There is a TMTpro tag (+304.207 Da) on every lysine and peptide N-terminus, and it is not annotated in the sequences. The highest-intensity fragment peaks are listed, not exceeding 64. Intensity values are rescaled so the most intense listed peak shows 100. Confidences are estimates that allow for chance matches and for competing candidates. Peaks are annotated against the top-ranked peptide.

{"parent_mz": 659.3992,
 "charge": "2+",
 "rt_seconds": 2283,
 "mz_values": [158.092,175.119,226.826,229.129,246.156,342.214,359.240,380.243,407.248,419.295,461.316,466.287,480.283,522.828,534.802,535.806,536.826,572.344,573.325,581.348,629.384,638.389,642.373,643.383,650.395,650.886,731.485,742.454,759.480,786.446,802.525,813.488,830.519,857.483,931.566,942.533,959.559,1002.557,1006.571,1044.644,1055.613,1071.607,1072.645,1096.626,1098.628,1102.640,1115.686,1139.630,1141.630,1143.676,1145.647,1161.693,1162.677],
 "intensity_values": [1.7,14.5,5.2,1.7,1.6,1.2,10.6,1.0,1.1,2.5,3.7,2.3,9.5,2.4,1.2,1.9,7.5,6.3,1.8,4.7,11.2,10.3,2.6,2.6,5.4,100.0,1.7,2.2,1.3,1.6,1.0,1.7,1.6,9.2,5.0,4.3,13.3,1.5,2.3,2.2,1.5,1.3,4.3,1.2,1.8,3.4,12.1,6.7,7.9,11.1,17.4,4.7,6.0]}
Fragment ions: 175.119 = y1, 246.156 = y2, 359.240 = y3, 786.446 = y7, 857.483 = y8, 461.316 = b1, 759.480 = b4, 380.243 = b4^2, 830.519 = b5, 959.559 = b6, 480.283 = b6^2, 1072.645 = b7, 536.826 = b7^2, 1143.676 = b8, 572.344 = b8^2, 158.092 = y1-NH3, 229.129 = y2-NH3, 342.214 = y3-NH3, 643.383 = b3-NH3, 742.454 = b4-NH3, 813.488 = b5-NH3, 407.248 = b5-NH3^2, 942.533 = b6-NH3, 1055.613 = b7-NH3, 731.485 = a4, 802.525 = a5, 931.566 = a6, 1044.644 = a7, 1115.686 = a8, 650.395 = precursor-H2O^2, 650.886 = precursor-NH3^2
First choice: RAQVAELAR
Posterior probability: 99%
Other candidates: none
Chemical formula: C50[13C]7H101N17[15N]2O16 | Backbone bonds with an ion: 7 of 8 | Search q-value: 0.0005 | Order not shown by the fragments: Q3-V4

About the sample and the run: Digestion was done with trypsin. Acquired on Orbitrap Fusion Lumos.